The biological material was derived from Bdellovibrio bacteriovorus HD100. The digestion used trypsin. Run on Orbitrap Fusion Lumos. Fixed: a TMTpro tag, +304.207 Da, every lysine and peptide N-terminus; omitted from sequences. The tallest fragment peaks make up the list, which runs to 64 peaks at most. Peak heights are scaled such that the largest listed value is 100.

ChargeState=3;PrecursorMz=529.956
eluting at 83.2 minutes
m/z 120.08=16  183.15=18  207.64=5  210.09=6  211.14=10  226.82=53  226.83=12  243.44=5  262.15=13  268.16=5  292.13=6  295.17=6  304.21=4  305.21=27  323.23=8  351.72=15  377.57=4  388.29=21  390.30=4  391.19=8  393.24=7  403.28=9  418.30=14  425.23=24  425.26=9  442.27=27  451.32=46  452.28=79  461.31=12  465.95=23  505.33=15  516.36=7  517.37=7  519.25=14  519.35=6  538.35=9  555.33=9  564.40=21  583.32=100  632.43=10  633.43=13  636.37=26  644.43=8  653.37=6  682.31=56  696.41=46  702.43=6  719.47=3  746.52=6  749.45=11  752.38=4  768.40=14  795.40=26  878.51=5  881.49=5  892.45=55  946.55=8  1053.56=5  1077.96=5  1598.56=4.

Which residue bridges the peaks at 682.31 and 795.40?
gap=113.09; residue=leucine or isoleucine (L/I); residue mass=113.08

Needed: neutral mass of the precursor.
It comes to 1586.846 Da, via (m/z − 1.00728) × 3.

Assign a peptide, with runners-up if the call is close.
FMIPLYQESR
Confidence in the match: very high, 99%

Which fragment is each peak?
imm F (120.08) | internal IP-CO (183.15) | internal IP (211.14) | y2 (262.15) | internal YQ (292.13) | intact tag (305.21) | y3 (391.19) | b1 (452.28) | y4 (519.25) | a2 (555.33) | b2 (583.32) | y5 (682.31) | b3 (696.41) | y6 (795.40) | y7 (892.45)

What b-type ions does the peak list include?
b1, b2 and b3.